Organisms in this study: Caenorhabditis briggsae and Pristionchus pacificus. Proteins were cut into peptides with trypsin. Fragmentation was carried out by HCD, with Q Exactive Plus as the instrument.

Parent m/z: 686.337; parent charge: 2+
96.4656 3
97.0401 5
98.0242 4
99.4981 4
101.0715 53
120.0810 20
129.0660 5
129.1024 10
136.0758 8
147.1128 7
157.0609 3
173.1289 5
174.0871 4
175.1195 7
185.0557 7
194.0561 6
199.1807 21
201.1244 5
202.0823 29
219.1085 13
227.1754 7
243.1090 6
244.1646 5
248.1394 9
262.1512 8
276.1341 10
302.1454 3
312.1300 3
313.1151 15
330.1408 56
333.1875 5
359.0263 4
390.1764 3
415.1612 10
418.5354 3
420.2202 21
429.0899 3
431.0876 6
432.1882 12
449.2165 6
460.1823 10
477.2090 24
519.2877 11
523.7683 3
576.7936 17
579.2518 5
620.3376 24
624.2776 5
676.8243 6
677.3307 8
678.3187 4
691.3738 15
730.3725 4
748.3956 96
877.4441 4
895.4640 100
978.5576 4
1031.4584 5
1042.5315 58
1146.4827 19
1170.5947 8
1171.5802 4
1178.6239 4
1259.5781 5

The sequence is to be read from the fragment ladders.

The precursor is at m/z 686.337, its charge is 2+, and its neutral mass is 1370.659 Da.

Reading from the C-terminal end, the y series starts at water plus a proton (19.018):
y1 175.1195: +156.1017 = R
y2 262.1512: +87.0317 = S
y3 333.1875: +71.0363 = A
y4 420.2202: +87.0327 = S
y5 519.2877: +99.0675 = V
y6 620.3376: +101.0499 = T
y7 691.3738: +71.0362 = A
y8 748.3956: +57.0218 = G
y9 895.4640: +147.0684 = F
y10 1042.5315: +147.0675 = F
y11 1170.5947: +128.0632 = Q
Intact peptide (MH+) less the final y ion: 201.07 = maybe N + S; order not shown

Stepping through the b ions from the N-terminus, beginning from a proton (1.007):
b2 202.0823: +201.0750 = maybe N + S; order not shown
b3 330.1408: +128.0585 = Q
b4 477.2090: +147.0682 = F
b5 624.2776: +147.0686 = F

From these steps alone: {201.0750}QFFGATVSASR.

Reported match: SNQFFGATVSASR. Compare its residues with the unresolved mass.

The gap of 201.0750 is SN, calculated 201.075.
Peptide mass: 1370.658 Da (calculated).

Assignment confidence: confident, 99%
Marked peaks: {"101.0715": "imm(Q)", "120.0810": "imm(F)", "129.0660": "int(GA)", "173.1289": "int(TV-CO)", "174.0871": "a2", "175.1195": "y1", "185.0557": "b2-NH3", "201.1244": "int(TV)", "202.0823": "b2", "243.1090": "int(NQ)", "248.1394": "int(QF-CO)", "262.1512": "y2", "276.1341": "int(QF)", "302.1454": "a3", "312.1300": "b3-H2O", "313.1151": "b3-NH3", "330.1408": "b3", "333.1875": "y3", "390.1764": "int(NQF)", "420.2202": "y4", "449.2165": "a4", "460.1823": "b4-NH3", "477.2090": "b4", "519.2877": "y5", "576.7936": "y11-H2O(2+)", "620.3376": "y6", "624.2776": "b5", "677.3307": "p-H2O(2+)", "691.3738": "y7", "748.3956": "y8", "895.4640": "y9", "1042.5315": "y10", "1170.5947": "y11"}